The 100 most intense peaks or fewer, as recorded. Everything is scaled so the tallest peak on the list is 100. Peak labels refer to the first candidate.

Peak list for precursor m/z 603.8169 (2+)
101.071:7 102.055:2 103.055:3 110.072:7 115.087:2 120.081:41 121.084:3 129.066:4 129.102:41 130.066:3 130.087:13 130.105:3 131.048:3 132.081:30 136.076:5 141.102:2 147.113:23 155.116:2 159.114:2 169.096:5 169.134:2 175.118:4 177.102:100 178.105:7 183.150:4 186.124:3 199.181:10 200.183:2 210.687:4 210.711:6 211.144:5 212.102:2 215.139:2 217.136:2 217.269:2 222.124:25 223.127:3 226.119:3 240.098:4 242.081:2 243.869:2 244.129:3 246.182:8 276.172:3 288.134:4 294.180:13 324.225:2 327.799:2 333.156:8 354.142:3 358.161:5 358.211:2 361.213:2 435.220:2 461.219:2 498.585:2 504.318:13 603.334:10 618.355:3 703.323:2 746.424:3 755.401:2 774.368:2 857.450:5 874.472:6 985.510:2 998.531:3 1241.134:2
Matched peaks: 147.11 (y1) | 294.18 (y2) | 504.32 (y4) | 618.36 (y5) | 746.42 (y6) | 874.47 (y7) | 333.16 (b2) | 461.22 (b3) | 703.32 (b5) | 129.10 (y1-H2O) | 130.09 (y1-NH3) | 276.17 (y2-H2O) | 857.45 (y7-NH3) | 985.51 (y8-NH3) | 177.10 (a1) | 183.15 (int. PL-CO) | 211.14 (int. PL) | 212.10 (int. NP) | 358.21 (int. PLF) | 101.07 (immonium Q) | 120.08 (immonium F) | 121.08 (immonium F isotope) | 130.11 (y1-H2O isotope) | 178.11 (a1 isotope)
Proposed sequence: (cam)-FQQQNPLFK (likely, 75%); else other (unlikely, 25%)
Observed mass: 1205.619 Da

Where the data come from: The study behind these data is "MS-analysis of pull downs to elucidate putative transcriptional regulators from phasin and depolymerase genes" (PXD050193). Source species: Cupriavidus necator H16. Conditions of this sample: strain: Re2058/pCB113 (derived from H16); material: promoter pull-down eluate from crude protein extract; medium: mineral salts medium with canola oil and urea; treatment: promoter DNA pull-down. enzyme=trypsin. For these measurements the instrument was Q Exactive HF. Peaks come from MaxQuant's processed lists, in which most multiply charged fragments are given as 1+.